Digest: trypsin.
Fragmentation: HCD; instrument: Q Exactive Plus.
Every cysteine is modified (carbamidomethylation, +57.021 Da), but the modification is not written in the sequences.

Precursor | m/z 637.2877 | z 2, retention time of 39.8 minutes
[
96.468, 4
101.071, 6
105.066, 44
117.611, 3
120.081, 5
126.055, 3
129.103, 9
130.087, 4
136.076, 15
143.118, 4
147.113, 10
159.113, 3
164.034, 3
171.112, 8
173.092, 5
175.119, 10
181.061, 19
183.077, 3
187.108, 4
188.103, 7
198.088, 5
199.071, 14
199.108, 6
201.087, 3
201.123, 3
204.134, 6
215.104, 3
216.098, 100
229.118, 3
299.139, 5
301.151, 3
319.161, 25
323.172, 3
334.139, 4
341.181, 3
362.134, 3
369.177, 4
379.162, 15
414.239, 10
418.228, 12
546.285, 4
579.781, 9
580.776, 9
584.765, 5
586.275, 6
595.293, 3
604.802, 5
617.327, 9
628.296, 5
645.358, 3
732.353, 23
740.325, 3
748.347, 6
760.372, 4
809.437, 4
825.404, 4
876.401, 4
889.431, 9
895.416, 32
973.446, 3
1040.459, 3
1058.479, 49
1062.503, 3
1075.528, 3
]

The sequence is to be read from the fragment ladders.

The 2+ precursor at m/z 637.2877 corresponds to a neutral mass of 1272.561 Da.

y-ion series, C-terminus onward, starting at 19.018 (water plus a proton):
y1 147.113: +128.095 = K
y2 204.134: +57.021 = G
y3 319.161: +115.027 = a mass that would fit D
y4 418.228: +99.067 = V
y5 546.285: +128.057 = Q
y6 617.327: +71.042 = A
y7 732.353: +115.026 = D
y8 895.416: +163.063 = Y
y9 1058.479: +163.063 = Y
From the last y ion to the whole peptide (MH+): 215.09 = possibly N + T, or Q + S (order not shown)

b ladder (N-terminus first), start = proton (1.007):
b2 216.098: +215.091 = possibly N + T, or Q + S (order not shown)
b3 379.162: +163.064 = Y

From these steps alone: [215.091]YYDAQV[115.027]GK.

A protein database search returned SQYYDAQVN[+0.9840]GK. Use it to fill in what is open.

SQ accounts for the 215.091 gap (calc. 215.091).
N[+0.9840] accounts for the 115.027 gap (calc. 115.027).
Whole peptide: calculated 1272.562 Da, measured 1272.561.

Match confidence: 0.99
Annotated peaks:
  216.10 b(2)
  1058.48 y(9)
  895.42 y(8)
  319.16 y(3)
  732.35 y(7)
  379.16 b(3)
  136.08 imm(Y)
  199.07 b(2)-NH3
  418.23 y(4)
  147.11 y(1)
  617.33 y(6)
  129.10 y(1)-H2O
  188.10 a(2)
  101.07 imm(Q)
  204.13 y(2)
  198.09 b(2)-H2O
  584.77 y(10)-H2O++
  187.11 y(2)-NH3
  130.09 y(1)-NH3
  546.29 y(5)
  362.13 b(3)-NH3
  301.15 y(3)-H2O
  215.10 VN[+0.9840] internal
  1040.46 y(9)-H2O